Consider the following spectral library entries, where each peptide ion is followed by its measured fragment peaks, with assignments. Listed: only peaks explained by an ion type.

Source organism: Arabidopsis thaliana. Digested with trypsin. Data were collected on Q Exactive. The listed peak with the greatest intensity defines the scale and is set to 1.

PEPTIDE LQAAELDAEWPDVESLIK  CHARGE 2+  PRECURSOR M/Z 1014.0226
(441.198 0.071) = int. PDVE
(460.310 0.089) = y4
(513.268 0.063) = b5
(589.358 0.092) = y5
(688.431 0.111) = y6
(741.377 0.062) = b7
(812.419 0.063) = b8
(900.505 1.000) = y8
(941.475 0.083) = b9
(1086.587 0.557) = y9
(1215.634 0.346) = y10
(1286.670 0.400) = y11
(1401.691 0.978) = y12
(1514.791 0.544) = y13
(1643.813 0.447) = y14
(1785.911 0.711) = y16
Reliability: confident, 99%

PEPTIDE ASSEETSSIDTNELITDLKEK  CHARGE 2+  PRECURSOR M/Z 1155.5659
(357.141 0.036) = b4-H2O
(404.254 0.066) = y3
(433.158 0.025) = int. SSEE
(476.204 0.024) = a5
(504.188 0.040) = b5
(517.342 0.121) = y4
(587.237 0.047) = b6-H2O
(605.240 0.040) = b6
(632.364 0.076) = y5
(674.266 0.043) = b7-H2O
(692.275 0.025) = b7
(733.412 0.298) = y6
(761.296 0.048) = b8-H2O
(846.501 0.164) = y7
(853.453 0.025) = y15^2
(874.380 0.039) = b9-H2O
(903.977 0.050) = y16^2
(959.585 0.117) = y8
(968.499 0.045) = y17^2
(1007.417 0.030) = b10
(1033.014 0.029) = y18^2
(1076.538 0.044) = y19^2
(1088.629 0.088) = y9
(1146.566 0.170) = p-H2O^2
(1202.671 0.161) = y10
(1285.697 0.041) = y11-H2O
(1303.717 0.382) = y11
(1351.552 0.043) = b13
(1400.726 0.149) = y12-H2O
(1418.743 1.000) = y12
(1446.628 0.027) = b14-H2O
(1513.808 0.058) = y13-H2O
(1531.828 0.487) = y13
(1600.830 0.098) = y14-H2O
(1618.861 0.668) = y14
(1687.871 0.168) = y15-H2O
(1705.893 0.865) = y15
(1788.917 0.095) = y16-H2O
(1806.937 0.683) = y16
(1917.961 0.082) = y17-H2O
(1935.973 0.213) = y17
Reliability: confident, 99%

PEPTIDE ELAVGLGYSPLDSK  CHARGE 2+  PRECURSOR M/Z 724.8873
(314.170 0.222) = b3
(452.257 0.075) = b5-H2O
(470.262 0.043) = b5
(559.314 0.464) = y5
(628.338 0.037) = y6-H2O
(646.344 0.234) = y6
(651.359 0.039) = y13-H2O^2
(809.412 0.114) = y7
(848.413 0.056) = y8-H2O
(866.427 0.673) = y8
(979.514 0.183) = y9
(1018.518 0.058) = y10-H2O
(1036.535 1.000) = y10
(1135.604 0.320) = y11
(1206.642 0.185) = y12
Reliability: confident, 99%

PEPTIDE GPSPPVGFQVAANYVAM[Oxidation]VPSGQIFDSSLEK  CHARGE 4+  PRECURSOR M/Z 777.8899
(535.292 0.062) = b6
(563.311 0.089) = y5
(574.298 0.031) = b7-H2O
(592.320 0.034) = b7
(626.331 0.030) = int. PPVGFQ
(630.328 0.026) = int. PSGQIF
(654.334 0.143) = y12^2
(678.331 0.141) = y6
(739.386 0.065) = b8
(825.402 0.346) = y7
(850.412 0.080) = b9-NH3
(867.448 0.158) = b9
(935.450 0.041) = y17-NH3^2
(938.484 0.099) = y8
(949.460 0.041) = b10-NH3
(966.504 0.131) = b10
(1037.547 0.093) = b11
(1108.585 0.103) = b12
(1123.568 0.107) = y10
(1210.599 0.134) = y11
(1222.621 0.160) = b13
(1307.658 1.000) = y12
Reliability: confident, 99%

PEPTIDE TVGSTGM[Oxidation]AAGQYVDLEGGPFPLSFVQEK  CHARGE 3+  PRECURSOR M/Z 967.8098
(378.168 0.068) = int. YVD
(474.263 0.079) = y8^2
(503.287 0.085) = y4
(544.316 0.036) = int. PLSFV
(596.323 0.048) = y10^2
(650.353 0.068) = y5
(703.306 0.026) = b8-H2O
(737.385 0.228) = y6
(774.342 0.078) = b9-H2O
(792.359 0.059) = b9
(850.483 0.039) = y7
(930.490 0.054) = y8-NH3
(947.525 1.000) = y8
(959.440 0.076) = b11-H2O
(977.449 0.377) = b11
(1094.580 0.057) = y9
(1122.490 0.053) = b12-H2O
(1140.500 0.219) = b12
(1191.646 0.509) = y10
(1239.572 0.054) = b13
(1248.663 0.382) = y11
(1305.687 0.903) = y12
(1354.618 0.298) = b14
(1434.739 0.366) = y13
(1662.860 0.191) = y15
Reliability: confident, 99%

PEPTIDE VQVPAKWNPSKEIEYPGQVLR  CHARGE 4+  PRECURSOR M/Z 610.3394
(515.333 0.070) = y4
(555.331 0.043) = y5-NH3
(572.355 0.276) = y5
(597.322 0.098) = int. PAKWN
(652.388 0.055) = y6-NH3
(669.409 1.000) = y6
(704.716 0.103) = y18^3
(737.737 0.043) = y19^3
(758.412 0.117) = y13^2
(806.422 0.024) = y14-H2O^2
(832.470 0.341) = y7
(908.482 0.093) = y15^2
(923.505 0.031) = b8
(961.514 0.374) = y8
(972.520 0.085) = y16^2
(1008.047 0.089) = y17^2
(1056.572 0.160) = y18^2
(1074.601 0.223) = y9
(1203.641 0.251) = y10
(1515.838 0.137) = y13
Reliability: confident, 99%